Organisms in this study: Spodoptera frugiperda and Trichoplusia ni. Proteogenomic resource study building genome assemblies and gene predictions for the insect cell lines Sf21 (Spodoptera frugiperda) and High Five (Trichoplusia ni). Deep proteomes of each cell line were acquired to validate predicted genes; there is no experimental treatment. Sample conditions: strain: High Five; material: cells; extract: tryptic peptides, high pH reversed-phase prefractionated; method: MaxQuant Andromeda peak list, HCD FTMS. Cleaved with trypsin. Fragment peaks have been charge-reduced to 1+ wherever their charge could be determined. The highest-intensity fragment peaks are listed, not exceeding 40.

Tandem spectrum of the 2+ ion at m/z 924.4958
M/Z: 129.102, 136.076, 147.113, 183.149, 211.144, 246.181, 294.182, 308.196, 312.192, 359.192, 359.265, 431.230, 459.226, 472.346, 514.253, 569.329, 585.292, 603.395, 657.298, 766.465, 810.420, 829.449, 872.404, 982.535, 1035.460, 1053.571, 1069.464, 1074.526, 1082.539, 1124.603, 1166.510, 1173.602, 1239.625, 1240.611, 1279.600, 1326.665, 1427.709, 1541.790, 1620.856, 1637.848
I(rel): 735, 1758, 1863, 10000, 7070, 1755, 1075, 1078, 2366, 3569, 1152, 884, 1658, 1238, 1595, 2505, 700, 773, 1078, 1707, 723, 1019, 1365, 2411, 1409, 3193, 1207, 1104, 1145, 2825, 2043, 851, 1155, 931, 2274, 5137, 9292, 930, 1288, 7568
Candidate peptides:
#1 PLPLTSDAATDYMLIVK 99%
Modifications: none; Theoretical neutral mass: 1846.9750 Da; Intensity explained: 72%; Backbone bonds with an ion: 14 of 16; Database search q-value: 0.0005; Protein match: DNA-directed RNA polymerase III subunit (LOC113496650, A0A7E5VTY6); Residues: 48-64; Species: Trichoplusia ni
Assigned peaks: 129.10 = y_1-18, 136.08 = Imm-Y, 147.11 = y_1, 183.15 = a_2, 211.14 = b_2, 246.18 = y_2, 294.18 = internal-PLT-18, 308.20 = b_3, 312.19 = internal-PLT, 359.27 = y_3, 472.35 = y_4, 514.25 = internal-PLTSD, 585.29 = internal-PLTSDA, 603.40 = y_5, 810.42 = y_15-18^2, 982.54 = y_8, 1053.57 = y_9, 1082.54 = b_11, 1124.60 = y_10, 1239.63 = y_11, 1326.67 = y_12, 1427.71 = y_13, 1637.85 = y_15